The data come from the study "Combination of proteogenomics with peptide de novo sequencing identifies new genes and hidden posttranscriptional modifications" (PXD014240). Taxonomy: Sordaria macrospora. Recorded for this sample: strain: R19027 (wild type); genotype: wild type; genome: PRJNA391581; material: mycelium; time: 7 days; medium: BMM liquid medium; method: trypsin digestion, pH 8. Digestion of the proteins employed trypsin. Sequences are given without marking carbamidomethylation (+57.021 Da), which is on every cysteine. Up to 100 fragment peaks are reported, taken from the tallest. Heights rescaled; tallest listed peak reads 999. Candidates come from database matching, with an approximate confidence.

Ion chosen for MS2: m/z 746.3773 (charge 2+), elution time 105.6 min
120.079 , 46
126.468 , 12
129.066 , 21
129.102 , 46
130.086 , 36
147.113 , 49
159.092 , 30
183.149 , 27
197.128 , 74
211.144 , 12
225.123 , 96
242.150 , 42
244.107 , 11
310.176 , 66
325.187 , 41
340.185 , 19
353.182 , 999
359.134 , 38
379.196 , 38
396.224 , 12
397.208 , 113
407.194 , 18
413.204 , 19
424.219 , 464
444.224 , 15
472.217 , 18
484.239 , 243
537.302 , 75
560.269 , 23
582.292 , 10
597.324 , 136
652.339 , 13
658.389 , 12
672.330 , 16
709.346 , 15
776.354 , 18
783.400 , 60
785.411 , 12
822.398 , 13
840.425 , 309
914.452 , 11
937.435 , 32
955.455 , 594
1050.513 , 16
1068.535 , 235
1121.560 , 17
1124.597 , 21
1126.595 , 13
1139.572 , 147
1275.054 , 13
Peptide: [Gln->pyro-Glu]-QLQALDGWLSSYK
Probability correct: 99%
Not ruled out: none found
Mods: cyclisation to pyroglutamate on the N-terminus | Calculated monoisotopic mass: 1490.7405 Da | Precursor mass error: -0.3 ppm | Bond coverage: 11 of 12 | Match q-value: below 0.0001 | Protein: Phosphoketolase (SMACR_08757, A0A8S8ZI24) | Location: 347-359 | Organism: Sordaria macrospora | Observed mass: 1490.740 Da
Annotation: y1 147.113 | y2 310.176 | y3 397.208 | y4 484.239 | y5 597.324 | y6 783.400 | y7 840.425 | y8 955.455 | y9 1068.535 | y10 1139.572 | b2 225.123 | b3 353.182 | b4 424.219 | b5 537.302 | b7 709.346 | y1-H2O 129.102 | y1-NH3 130.086 | y3-H2O 379.196 | y8-H2O 937.435 | y10-H2O 1121.560 | b4-NH3 407.194 | a2 197.128 | a3 325.187 | a4 396.224 | internal LQ 242.150 | internal GW 244.107 | internal DGW 359.134 | internal GWLS 444.224 | internal LDGW 472.217 | imm. W 159.092